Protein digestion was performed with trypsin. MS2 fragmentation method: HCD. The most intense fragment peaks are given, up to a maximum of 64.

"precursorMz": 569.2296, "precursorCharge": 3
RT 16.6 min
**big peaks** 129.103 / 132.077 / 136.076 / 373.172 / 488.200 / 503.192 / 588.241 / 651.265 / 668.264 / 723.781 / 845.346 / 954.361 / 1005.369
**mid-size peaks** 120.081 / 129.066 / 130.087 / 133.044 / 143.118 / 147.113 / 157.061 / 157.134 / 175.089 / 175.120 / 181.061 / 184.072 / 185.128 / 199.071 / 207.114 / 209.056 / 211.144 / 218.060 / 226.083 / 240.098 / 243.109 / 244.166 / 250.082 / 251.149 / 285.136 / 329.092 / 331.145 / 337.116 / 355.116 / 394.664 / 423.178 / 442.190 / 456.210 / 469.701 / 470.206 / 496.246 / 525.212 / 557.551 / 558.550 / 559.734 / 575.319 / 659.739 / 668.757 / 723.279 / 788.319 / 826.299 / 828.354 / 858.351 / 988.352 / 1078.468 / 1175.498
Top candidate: NQQC[Carbamidomethyl]GLC[Carbamidomethyl]GHYDN[Ammonia-loss]EK - more likely than not, 75%
Observed mass: 1704.667 Da
Peak identities: {"y1": 147.113, "y3": 373.172, "y4": 488.200, "y5": 651.265, "y6": 788.319, "y6++": 394.664, "y7": 845.346, "y7++": 423.178, "y8": 1005.369, "y8++": 503.192, "y9++": 559.734, "y10": 1175.498, "y10++": 588.241, "y11++": 668.264, "b2": 243.109, "y1-H2O": 129.103, "y1-NH3": 130.087, "y8-NH3": 988.352, "y11-NH3++": 659.739, "y12-H2O++": 723.279, "y12-NH3++": 723.781, "b2-NH3": 226.083, "int(C[Carbamidomethyl]G)": 218.060, "int(C[Carbamidomethyl]GL)": 331.145, "imm(C(cam))": 133.044, "imm(Y)": 136.076}